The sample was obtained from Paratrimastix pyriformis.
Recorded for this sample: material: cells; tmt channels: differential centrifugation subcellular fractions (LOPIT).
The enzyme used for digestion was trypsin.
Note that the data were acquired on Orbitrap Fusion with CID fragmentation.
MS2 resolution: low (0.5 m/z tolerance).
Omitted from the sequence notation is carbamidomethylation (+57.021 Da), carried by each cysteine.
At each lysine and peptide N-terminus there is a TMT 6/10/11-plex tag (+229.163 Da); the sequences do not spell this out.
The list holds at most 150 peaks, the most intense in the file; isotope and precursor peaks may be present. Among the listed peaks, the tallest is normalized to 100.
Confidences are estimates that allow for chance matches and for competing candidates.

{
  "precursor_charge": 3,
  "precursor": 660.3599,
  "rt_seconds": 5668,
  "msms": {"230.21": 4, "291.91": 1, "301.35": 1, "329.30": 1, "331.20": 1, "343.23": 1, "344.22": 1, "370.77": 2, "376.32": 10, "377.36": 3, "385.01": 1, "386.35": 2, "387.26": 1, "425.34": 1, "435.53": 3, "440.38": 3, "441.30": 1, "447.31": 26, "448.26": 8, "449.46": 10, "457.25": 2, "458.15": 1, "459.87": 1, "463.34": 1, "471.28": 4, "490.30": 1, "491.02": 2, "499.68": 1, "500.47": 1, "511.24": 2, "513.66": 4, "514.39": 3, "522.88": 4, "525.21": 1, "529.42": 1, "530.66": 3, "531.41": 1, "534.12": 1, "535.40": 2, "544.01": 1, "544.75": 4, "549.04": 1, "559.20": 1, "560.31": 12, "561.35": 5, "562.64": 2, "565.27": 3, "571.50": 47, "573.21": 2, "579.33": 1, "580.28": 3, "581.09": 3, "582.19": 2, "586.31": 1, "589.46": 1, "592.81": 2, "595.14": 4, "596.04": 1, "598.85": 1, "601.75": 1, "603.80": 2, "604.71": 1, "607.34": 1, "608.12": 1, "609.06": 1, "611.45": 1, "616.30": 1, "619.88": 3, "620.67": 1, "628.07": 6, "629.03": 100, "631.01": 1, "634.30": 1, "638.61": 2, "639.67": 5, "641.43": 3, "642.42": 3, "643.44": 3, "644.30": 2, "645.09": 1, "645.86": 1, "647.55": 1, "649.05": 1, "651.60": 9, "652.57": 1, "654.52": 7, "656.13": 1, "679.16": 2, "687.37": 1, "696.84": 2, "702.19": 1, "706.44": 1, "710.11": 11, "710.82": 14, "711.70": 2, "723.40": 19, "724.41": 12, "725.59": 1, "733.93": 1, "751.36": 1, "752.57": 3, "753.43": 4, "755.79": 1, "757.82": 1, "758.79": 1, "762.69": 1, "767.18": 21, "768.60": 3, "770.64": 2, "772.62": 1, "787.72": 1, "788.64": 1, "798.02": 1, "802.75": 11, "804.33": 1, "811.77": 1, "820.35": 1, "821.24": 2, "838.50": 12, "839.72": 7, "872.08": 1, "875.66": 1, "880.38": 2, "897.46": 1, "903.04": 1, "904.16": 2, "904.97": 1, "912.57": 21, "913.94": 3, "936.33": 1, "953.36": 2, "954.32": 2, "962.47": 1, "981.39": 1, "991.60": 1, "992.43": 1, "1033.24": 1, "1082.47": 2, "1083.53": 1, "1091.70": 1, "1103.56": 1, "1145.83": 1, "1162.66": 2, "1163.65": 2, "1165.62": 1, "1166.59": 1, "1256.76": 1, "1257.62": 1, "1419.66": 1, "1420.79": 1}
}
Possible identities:
#1 RPVWEEDDYLAK	99%
Order taken from the database: P2-W4, E6-D7
Identified fragments: 376.32 (y1 +K), 447.31 (y2 +A), 560.31 (y3 +L), 723.40 (y4 +Y), 838.50 (y5 +D), 386.35 (b1 +R), 768.60 (b4 +PVW), 449.46 (b5++ +E), 571.50 (b7++ +ED), 629.03 (b8++ +D), 710.82 (b9++ +Y), 767.18 (b10++ +L), 802.75 (b11++ +A), 565.27 (b3-NH3), 619.88 (b8-H2O++), 654.52 (precursor-H2O+++), 377.36 (y1 isotope), 448.26 (y2 isotope), 561.35 (y3 isotope), 724.41 (y4 isotope)